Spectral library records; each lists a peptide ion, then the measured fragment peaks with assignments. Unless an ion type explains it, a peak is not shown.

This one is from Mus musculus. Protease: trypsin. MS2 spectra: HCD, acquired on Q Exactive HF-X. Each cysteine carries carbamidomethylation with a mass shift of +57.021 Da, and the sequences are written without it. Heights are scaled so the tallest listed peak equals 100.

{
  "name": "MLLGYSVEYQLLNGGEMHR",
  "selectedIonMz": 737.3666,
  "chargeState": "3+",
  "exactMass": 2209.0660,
  "peaks": [[217.137, 100, "a2"], [245.132, 56, "b2"], [800.351, 39, "y7"], [136.076, 33, "imm Y"], [913.429, 30, "y8"], [1026.513, 20, "y9"], [686.303, 20, "y6"], [715.330, 18, "y12-NH3²⁺"], [175.119, 18, "y1"], [104.053, 17, "imm M"], [110.072, 17, "imm H"], [1154.583, 14, "y10"], [983.477, 14, "y17²⁺"], [926.939, 13, "y16²⁺"], [1317.631, 12, "y11"], [292.131, 11, "internal YQ"], [816.895, 8, "y14²⁺"], [101.071, 8, "imm Q"], [659.319, 7, "y11²⁺"], [171.113, 7, "internal LG"]]
}
Estimated probability: 99%